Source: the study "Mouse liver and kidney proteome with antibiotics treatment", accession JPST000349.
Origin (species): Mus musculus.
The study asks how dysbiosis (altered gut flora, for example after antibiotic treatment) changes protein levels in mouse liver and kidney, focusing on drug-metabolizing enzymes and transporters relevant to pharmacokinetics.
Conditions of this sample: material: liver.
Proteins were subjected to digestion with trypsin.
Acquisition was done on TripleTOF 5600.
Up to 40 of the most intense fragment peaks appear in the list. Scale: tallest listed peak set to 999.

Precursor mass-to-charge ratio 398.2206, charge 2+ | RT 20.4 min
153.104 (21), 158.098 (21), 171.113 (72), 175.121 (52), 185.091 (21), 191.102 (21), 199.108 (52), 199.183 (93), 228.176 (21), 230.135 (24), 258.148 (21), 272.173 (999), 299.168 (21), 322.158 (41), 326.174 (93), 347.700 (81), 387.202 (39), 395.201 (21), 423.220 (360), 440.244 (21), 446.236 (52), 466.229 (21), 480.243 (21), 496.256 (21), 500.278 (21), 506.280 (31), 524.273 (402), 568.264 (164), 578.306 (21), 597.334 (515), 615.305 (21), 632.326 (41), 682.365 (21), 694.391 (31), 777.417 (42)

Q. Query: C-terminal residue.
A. Arginine [R].

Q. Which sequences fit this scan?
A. TPPLDPR, probability 99%

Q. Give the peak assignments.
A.
mz,ion
175.121,y1
272.173,y2
387.202,y3
500.278,y4
597.334,y5
299.168,y5^2+
694.391,y6
347.700,y6^2+
199.108,b2
524.273,b5
171.113,a2
326.174,int PLD

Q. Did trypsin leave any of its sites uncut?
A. The peptide contains none.